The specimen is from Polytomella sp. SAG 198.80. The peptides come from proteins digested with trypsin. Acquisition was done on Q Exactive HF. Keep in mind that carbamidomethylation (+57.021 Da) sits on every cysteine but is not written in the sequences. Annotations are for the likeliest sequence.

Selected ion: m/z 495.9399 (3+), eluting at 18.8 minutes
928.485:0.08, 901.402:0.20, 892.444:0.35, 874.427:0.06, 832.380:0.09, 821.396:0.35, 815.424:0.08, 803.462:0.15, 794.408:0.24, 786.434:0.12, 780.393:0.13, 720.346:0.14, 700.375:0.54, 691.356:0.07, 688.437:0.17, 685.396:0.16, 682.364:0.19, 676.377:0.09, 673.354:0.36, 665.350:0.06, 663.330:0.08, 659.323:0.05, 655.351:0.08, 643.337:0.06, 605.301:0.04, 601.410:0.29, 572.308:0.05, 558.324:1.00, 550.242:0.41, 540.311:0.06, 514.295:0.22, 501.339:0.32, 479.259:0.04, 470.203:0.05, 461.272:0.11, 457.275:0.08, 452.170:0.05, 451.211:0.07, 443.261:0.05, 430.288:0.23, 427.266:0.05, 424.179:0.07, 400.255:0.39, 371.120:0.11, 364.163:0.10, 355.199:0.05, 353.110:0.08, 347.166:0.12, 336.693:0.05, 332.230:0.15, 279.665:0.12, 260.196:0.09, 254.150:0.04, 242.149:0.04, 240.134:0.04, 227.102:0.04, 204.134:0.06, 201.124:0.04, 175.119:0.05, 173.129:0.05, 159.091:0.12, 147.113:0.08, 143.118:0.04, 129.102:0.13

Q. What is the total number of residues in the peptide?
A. 13 amino acid residues.

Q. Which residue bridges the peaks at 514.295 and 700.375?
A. The gap comes to 186.080. The residue that fits is tryptophan (W), residue mass 186.079.

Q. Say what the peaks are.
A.
- 147.113: y1
- 204.134: y2
- 332.230: y3
- 461.272: y4
- 558.324: y5
- 279.665: y5++
- 673.354: y6
- 786.434: y7
- 427.266: b4
- 514.295: b5
- 700.375: b6
- 928.485: b8
- 129.102: y1-H2O
- 443.261: y4-H2O
- 540.311: y5-H2O
- 682.364: b6-H2O
- 355.199: int. PEK
- 159.091: imm. W

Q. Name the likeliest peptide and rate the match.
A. KGQLSWLDPEKGK, 0.99